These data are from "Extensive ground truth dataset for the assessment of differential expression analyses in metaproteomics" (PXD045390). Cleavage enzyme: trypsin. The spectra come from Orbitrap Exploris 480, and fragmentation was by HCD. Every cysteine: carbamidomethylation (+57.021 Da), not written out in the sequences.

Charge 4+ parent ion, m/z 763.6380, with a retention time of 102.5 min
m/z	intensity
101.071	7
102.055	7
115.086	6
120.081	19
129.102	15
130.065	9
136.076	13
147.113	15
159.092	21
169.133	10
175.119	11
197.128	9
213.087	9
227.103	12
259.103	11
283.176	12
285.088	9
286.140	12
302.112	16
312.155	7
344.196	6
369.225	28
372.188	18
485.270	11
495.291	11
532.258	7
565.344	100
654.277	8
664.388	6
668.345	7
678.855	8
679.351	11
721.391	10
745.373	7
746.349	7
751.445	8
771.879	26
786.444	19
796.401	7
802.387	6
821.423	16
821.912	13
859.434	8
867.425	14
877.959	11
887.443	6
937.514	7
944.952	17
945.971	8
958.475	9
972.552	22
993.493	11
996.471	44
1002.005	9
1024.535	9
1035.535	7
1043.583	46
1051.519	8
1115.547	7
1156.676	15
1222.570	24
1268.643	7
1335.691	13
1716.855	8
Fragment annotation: 175.119 -> y1, 369.225 -> y3, 565.344 -> y5, 283.176 -> y5(2+), 751.445 -> y7, 937.514 -> y9, 1024.535 -> y10, 1335.691 -> y13, 668.345 -> y13(2+), 796.401 -> b8, 867.425 -> b9, 996.471 -> b10, 1222.570 -> b12, 745.373 -> b15(2+), 802.387 -> b17(2+), 1716.855 -> b18, 312.155 -> internal PDV, 495.291 -> internal PVAGGI, 102.055 -> immonium E
Match: ARGPDLDAAEPEPVAGGIPDVSGESVPVPPR
Assignment confidence: highly likely
Mods: none
Molecular formula: C132H211N37O46
Monoisotopic mass: 3050.5309 Da
Precursor error: -2.6 ppm
Share of listed intensity explained: 38%
Bonds covered: 13 of 30
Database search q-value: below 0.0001
Observed mass: 3050.523 Da
Likely interfering peptide: SGNLIASVAQEGLIR (2+, m/z 764.43): 259.103 -> b3, 372.188 -> b4, 485.270 -> b5, 786.444 -> y7, 972.552 -> y9, 1043.583 -> y10